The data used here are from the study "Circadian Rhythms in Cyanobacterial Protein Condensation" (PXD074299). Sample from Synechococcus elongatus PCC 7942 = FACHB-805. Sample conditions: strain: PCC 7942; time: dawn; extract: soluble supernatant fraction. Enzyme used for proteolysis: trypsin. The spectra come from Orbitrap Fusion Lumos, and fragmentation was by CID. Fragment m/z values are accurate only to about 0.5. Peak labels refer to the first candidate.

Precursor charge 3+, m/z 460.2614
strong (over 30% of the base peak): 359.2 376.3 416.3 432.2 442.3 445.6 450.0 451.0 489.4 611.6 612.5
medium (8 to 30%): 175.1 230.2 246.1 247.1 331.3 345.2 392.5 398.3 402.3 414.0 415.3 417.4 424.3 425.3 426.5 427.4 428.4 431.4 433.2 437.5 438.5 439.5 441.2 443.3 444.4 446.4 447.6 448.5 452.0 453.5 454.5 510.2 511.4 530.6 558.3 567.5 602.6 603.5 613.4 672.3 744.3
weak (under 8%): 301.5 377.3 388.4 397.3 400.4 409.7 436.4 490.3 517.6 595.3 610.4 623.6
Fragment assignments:
345.2 → b1
376.3 → y1
377.3 → y1 M+1
445.6 → b5^2+
489.4 → y2
490.3 → y2 M+1
Matches:
1. (tmt)-DREMEIK(tmt), 75%
Precursor neutral mass: 1377.762 Da